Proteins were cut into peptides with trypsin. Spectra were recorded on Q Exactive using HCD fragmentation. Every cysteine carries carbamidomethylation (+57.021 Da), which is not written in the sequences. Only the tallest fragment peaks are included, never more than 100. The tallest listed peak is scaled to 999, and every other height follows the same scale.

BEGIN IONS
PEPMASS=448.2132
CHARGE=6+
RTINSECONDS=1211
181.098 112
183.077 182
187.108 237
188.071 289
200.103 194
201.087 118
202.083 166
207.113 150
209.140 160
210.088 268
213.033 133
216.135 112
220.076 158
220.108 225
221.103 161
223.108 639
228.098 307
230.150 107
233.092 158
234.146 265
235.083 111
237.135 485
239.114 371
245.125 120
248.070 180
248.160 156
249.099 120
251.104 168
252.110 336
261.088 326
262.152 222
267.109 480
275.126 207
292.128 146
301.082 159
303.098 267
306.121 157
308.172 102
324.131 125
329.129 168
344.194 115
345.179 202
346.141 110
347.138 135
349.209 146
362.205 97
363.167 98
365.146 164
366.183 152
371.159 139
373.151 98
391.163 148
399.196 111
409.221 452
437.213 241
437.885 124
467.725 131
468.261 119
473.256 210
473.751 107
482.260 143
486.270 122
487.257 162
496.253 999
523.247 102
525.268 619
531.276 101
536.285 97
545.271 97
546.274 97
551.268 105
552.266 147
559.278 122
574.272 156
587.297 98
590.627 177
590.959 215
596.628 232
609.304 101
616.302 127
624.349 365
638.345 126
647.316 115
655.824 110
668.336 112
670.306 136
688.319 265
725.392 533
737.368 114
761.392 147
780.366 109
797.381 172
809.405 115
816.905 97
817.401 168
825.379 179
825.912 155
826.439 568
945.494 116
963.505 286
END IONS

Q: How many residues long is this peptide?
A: Peptide length = 23 residues.

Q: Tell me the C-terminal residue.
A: That is arginine (R).

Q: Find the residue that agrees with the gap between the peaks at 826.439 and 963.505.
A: It works out to 137.066, which fits histidine (H) (residue mass 137.059).

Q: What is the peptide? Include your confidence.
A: NSYSCSVVHEGLHNHHTTKSFSR (99%)

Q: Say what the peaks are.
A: {"262.152": "y2", "409.221": "y3", "496.253": "y4", "624.349": "y5", "725.392": "y6", "826.439": "y7", "963.505": "y8", "482.260": "y8^2", "761.392": "y13^2", "825.912": "y14^2", "596.628": "y15^3", "202.083": "b2", "365.146": "b3", "245.125": "y2-NH3", "945.494": "y8-H2O", "473.256": "y8-H2O^2", "816.905": "y14-H2O^2", "817.401": "y14-NH3^2", "347.138": "b3-H2O", "306.121": "internal-HEG-H2O", "308.172": "internal-GLH", "324.131": "internal-HEG", "437.213": "internal-HEGL", "468.261": "internal-HTTK"}

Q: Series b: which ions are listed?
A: b2 and b3.